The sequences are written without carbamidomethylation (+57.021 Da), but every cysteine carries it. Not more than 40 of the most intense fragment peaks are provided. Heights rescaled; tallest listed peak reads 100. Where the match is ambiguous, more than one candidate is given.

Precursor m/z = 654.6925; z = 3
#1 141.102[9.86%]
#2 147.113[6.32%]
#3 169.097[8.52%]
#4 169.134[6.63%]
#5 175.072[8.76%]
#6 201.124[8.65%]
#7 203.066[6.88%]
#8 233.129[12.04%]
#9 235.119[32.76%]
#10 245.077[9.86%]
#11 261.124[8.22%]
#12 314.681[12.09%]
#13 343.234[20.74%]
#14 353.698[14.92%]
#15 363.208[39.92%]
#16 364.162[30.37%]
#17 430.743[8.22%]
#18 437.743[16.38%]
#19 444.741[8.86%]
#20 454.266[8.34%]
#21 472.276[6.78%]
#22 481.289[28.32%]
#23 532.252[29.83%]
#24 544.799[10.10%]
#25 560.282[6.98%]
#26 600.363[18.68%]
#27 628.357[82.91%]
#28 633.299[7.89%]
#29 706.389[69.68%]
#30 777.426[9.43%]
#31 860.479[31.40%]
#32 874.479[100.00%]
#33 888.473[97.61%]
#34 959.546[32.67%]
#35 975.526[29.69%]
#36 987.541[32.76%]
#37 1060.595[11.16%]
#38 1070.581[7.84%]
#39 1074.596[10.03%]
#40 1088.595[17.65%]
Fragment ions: y8 (874.479), b7 (888.473), b5 (628.357), y6 (706.389), b6++ (363.208), PH internal (235.119), b8 (987.541), a8 (959.546), a7 (860.479), PHE internal (364.162), PAPHE internal (532.252), y9 (975.526), b4 (481.289), y3 (343.234), a5 (600.363), b9 (1088.595), y8++ (437.743), y6++ (353.698), b5++ (314.681), PY-CO internal (233.129), a9 (1060.595), b9++ (544.799), y10 (1074.596), PA-CO internal (141.102), y7 (777.426), b7++ (444.741), VT internal (201.124), PA internal (169.097), y4-H2O (454.266), PY internal (261.124), b9-H2O (1070.581), PHEPV internal (560.282), y4 (472.276), y1 (147.113)
Leading candidate: RPVQFPYVTPAPHEPVK [99%]
PTMs: none; Chemical formula: C93H140N24O23; Monoisotopic mass: 1961.0523 Da; Bonds covered: 11 of 16; Source protein: E3 ubiquitin-protein ligase MGRN1 (Mgrn1, Q9D074); Residues: 66-82; Organism: Mus musculus; Neutral mass: 1961.056 Da

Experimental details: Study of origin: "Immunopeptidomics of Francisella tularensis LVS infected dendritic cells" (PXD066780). Take into account that no protease digestion was applied to these peptides. Note that the instrument was Q Exactive.